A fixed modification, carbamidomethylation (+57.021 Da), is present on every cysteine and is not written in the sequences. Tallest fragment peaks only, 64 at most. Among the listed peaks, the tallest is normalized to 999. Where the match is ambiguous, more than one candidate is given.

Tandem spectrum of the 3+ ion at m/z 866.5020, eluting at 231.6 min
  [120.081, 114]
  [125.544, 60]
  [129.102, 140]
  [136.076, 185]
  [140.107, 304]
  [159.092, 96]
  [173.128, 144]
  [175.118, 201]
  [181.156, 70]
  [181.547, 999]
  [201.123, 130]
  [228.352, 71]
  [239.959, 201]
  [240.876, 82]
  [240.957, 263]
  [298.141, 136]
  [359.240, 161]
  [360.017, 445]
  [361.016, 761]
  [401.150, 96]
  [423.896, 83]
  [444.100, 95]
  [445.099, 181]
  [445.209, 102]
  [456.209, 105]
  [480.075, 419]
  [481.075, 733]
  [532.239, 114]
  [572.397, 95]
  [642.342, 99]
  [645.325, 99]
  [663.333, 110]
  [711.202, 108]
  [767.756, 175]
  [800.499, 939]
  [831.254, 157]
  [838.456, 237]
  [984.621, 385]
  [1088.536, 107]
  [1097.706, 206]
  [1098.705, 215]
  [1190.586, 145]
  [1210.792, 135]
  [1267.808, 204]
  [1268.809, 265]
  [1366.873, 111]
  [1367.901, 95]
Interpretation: SLDSFLLSPEAAVGLLK(prop)GTALVLAR - 40%; alternatively other - 60%
Explained peaks:
120.081 imm. F
173.128 a2
175.118 y1
201.123 b2
298.141 b3-18
359.240 y3
532.239 b5-18
645.325 b6-18
663.333 b6
800.499 y8
984.621 y9
1097.706 y10
1098.705 y10 isotope
1210.792 y11
1267.808 y12
1268.809 y12 isotope
1366.873 y13

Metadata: The study's record names Escherichia coli and Homo sapiens. Experimental condition: strain: A549; material: cells; treatment: no fixation; dose: 1 mM labeling reagent; time: 30 min labeling; medium: Ham's F-12K with 10% FBS. Digestion protease: trypsin. Instrument used: Orbitrap Eclipse. Fragmentation used: HCD.